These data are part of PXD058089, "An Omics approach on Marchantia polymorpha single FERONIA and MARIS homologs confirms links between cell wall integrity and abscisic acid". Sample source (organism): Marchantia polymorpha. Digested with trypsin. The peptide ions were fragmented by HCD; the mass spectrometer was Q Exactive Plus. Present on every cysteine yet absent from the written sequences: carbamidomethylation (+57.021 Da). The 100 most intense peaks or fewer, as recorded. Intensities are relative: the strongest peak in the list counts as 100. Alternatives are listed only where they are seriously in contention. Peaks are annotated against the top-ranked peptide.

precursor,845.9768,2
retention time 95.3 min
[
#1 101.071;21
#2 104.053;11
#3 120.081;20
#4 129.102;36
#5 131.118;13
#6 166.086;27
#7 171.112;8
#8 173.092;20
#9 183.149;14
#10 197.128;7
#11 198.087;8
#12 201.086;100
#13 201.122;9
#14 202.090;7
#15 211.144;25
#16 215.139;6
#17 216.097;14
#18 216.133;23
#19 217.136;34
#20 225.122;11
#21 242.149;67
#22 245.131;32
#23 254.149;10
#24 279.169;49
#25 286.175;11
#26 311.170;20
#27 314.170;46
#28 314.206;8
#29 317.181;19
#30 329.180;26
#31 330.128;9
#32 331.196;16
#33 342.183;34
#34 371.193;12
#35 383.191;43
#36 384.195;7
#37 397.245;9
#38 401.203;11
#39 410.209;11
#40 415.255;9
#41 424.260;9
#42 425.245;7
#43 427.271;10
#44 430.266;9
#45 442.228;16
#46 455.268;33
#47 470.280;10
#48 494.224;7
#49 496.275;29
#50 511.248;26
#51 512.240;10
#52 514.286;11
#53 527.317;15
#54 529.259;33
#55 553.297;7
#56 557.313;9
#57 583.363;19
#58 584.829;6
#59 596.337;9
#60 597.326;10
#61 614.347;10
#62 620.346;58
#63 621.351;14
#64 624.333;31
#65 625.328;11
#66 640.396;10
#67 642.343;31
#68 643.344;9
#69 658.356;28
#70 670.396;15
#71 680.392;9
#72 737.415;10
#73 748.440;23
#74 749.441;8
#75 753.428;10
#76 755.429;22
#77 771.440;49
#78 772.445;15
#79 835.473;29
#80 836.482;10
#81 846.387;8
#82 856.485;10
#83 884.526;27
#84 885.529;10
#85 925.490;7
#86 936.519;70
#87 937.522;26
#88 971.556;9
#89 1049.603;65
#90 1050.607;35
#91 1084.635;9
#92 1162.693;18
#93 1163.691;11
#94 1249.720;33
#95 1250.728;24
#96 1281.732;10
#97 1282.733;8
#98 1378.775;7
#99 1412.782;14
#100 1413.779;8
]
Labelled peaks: [(166.086, "y(1)"), (279.169, "y(2)"), (410.209, "y(3)"), (620.346, "y(5)"), (748.440, "y(6)"), (835.473, "y(7)"), (936.519, "y(8)"), (1049.603, "y(9)"), (1162.693, "y(10)"), (1249.720, "y(11)"), (201.086, "b(2)"), (314.170, "b(3)"), (442.228, "b(4)"), (529.259, "b(5)"), (642.343, "b(6)"), (755.429, "b(7)"), (584.829, "b(11)(2+)"), (1281.732, "b(12)"), (1412.782, "b(13)"), (680.392, "y(12)-H2O(2+)"), (511.248, "b(5)-H2O"), (624.333, "b(6)-H2O"), (737.415, "b(7)-H2O"), (925.490, "b(9)-H2O"), (173.092, "a(2)"), (286.175, "a(3)"), (614.347, "a(6)"), (183.149, "int PI-CO"), (197.128, "int IT-H2O"), (198.087, "int QS-H2O"), (201.122, "int SL"), (211.144, "int PI"), (215.139, "int IT"), (216.097, "int QS"), (216.133, "int SK"), (217.136, "int IM-CO"), (242.149, "int IQ"), (245.131, "int IM"), (311.170, "int IQS-H2O"), (314.206, "int SLI"), (317.181, "int TSK"), (329.180, "int IQS"), (342.183, "int PIM"), (371.193, "int EIQ"), (415.255, "int SLIT"), (430.266, "int ITSK"), (455.268, "int PIML"), (470.280, "int KPIM"), (101.071, "immonium Q"), (104.053, "immonium M"), (120.081, "immonium F"), (202.090, "b(2)+i"), (621.351, "y(5)+i"), (643.344, "b(6)+i"), (749.441, "y(6)+i"), (836.482, "y(7)+i"), (937.522, "y(8)+i"), (1050.607, "y(9)+i"), (1163.691, "y(10)+i"), (1250.728, "y(11)+i"), (1282.733, "b(12)+i"), (1413.779, "b(13)+i")]
Likeliest peptide: AEIQSLITSKPIMLF (secure, 99%)
Modified residues: none; Elemental formula: C78H131N17O22S; Cleavages seen: 13 of 14; Observed mass: 1689.939 Da; Specificity: one end was not made by the enzyme; Stretches of unproven order: A1-E2